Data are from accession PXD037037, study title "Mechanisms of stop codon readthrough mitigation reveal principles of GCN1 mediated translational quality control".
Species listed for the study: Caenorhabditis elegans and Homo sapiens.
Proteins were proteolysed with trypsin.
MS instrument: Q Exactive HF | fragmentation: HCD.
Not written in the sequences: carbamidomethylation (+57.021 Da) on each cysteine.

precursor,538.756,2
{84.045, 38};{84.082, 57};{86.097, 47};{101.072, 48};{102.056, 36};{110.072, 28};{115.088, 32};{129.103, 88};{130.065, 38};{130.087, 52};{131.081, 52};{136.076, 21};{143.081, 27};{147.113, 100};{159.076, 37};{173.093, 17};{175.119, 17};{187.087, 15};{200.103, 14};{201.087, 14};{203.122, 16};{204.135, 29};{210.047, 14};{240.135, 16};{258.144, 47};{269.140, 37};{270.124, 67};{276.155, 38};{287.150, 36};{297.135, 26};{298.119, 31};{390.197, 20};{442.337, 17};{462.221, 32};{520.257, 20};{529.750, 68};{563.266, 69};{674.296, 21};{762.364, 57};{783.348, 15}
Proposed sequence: QWAQTGEEK
Match confidence: 99%
Lower-ranked matches: -
Modified residues: none
Bond coverage: 5 of 8
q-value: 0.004
From protein: Vitellogenin-6 (vit-6, P18948)
Protein positions: 326-334
Organism: Caenorhabditis elegans
Precursor neutral mass: 1075.497 Da
What each peak is: 147.113: y1 +K, 276.155: y2 +E, 462.221: y4 +GE, 563.266: y5 +T, 762.364: y7 +AQ, 129.103: y1-18, 130.087: y1-17, 258.144: y2-18, 674.296: y6-17, 297.135: b2-18, 298.119: b2-17, 783.348: b7-18, 101.072: a1, 287.150: a2, 529.750: prec-18^2, 131.081: int. TG-28, 159.076: int. TG, 200.103: int. AQ, 84.045: Imm-E-18, 84.082: Imm-K-17, 102.056: Imm-E